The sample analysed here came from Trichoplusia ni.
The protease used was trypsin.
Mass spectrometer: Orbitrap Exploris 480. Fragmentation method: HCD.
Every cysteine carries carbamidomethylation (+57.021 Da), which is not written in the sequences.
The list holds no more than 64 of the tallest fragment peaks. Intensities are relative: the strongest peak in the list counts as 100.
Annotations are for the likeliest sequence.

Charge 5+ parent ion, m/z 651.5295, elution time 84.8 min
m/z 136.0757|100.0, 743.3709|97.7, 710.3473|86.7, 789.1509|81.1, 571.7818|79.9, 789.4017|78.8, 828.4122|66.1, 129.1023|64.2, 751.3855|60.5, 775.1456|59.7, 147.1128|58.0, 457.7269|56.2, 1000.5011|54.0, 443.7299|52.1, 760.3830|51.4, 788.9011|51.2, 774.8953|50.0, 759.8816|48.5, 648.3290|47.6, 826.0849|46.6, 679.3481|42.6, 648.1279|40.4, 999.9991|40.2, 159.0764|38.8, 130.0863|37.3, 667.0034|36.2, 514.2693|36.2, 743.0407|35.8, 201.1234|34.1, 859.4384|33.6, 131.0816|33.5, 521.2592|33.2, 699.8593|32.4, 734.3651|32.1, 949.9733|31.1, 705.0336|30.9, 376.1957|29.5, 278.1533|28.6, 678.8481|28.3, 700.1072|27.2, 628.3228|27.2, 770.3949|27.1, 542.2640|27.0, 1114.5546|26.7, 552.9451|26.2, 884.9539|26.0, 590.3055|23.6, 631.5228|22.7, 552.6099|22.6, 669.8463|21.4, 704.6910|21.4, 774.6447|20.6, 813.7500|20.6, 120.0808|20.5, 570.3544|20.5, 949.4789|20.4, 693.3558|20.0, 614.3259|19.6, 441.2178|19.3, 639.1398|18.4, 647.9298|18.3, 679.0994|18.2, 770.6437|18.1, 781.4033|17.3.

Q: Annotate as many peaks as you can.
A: {"147.1128": "y1 +K", "278.1533": "y2 +M", "441.2178": "y3 +Y", "542.2640": "y4 +T", "710.3473": "y12^2", "759.8816": "y13^2 +V", "828.4122": "y14^2 +H", "552.6099": "y14^3", "884.9539": "y15^2 +L", "590.3055": "y15^3", "949.4789": "y16^2 +E", "999.9991": "y17^2 +T", "667.0034": "y17^3", "704.6910": "y18^3 +I", "743.0407": "y19^3 +D", "159.0764": "b2 +TG", "614.3259": "b6", "751.3855": "b7 +H", "376.1957": "b7^2", "457.7269": "b8^2 +Y", "514.2693": "b9^2 +I", "571.7818": "b10^2 +D", "628.3228": "b11^2 +I", "678.8481": "b12^2 +T", "743.3709": "b13^2 +E", "826.0849": "b22^3", "129.1023": "y1-18", "130.0863": "y1-17", "760.3830": "y6-18", "734.3651": "b7-17", "669.8463": "b12-18^2", "859.4384": "b15-18^2", "131.0816": "a2", "647.9298": "precursor-18^5", "648.1279": "precursor-17^5", "136.0757": "Imm-Y", "552.9451": "y14^3 isotope", "648.3290": "precursor-17^5 isotope", "679.3481": "b12^2 isotope", "949.9733": "y16^2 isotope", "1000.5011": "y17^2 isotope"}

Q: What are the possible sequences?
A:
- TGGELRHYIDITELHVPRAGMEVHTYMK, very high

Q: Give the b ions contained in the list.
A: b2, b6, b7, b8, b9, b10, b11, b12, b13 and b22.

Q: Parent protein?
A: Actin-like protein 6A isoform X1 (LOC113499955, A0A7E5W841), residues 71 to 98.

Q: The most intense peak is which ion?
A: The peak at m/z 136.0757 is assigned to Imm-Y, which represents the immonium ion of tyrosine.

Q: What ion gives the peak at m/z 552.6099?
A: m/z 552.6099: y14^3, the last 14 residues (HVPRAGMEVHTYMK), charge 3+.